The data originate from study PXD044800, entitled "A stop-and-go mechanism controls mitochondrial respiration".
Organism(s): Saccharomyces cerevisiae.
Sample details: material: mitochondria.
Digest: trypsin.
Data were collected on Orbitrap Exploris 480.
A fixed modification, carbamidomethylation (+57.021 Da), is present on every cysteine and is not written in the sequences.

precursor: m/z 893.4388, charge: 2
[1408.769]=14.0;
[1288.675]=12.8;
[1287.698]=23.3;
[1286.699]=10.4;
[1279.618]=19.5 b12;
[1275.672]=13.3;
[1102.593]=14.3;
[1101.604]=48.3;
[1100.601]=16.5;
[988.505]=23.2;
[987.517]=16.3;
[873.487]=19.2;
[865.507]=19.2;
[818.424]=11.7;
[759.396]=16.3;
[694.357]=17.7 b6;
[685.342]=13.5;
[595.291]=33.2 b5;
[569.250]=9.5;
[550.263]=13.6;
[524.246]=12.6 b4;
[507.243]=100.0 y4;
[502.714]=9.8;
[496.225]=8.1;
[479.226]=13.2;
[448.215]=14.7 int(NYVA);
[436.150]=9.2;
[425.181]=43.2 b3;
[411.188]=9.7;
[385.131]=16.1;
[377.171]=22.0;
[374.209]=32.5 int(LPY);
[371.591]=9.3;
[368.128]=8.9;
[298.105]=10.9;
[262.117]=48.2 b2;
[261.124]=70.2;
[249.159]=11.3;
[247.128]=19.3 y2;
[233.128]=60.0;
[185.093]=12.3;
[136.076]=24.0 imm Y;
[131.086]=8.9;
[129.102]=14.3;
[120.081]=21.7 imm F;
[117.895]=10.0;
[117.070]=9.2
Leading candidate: FNYVAVGDVSNLPYLD, 90%
Elemental formula: C83H120N18O26
Calculated mass: 1784.8621 Da
Precursor error: +0.5 ppm
Bond coverage: 7 of 15
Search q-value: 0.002
Protein: Cytochrome b-c1 complex subunit 2, mitochondrial (QCR2, P07257)
Residues: 351-366
Taxon: Saccharomyces cerevisiae
Cleavage: one end was not made by the enzyme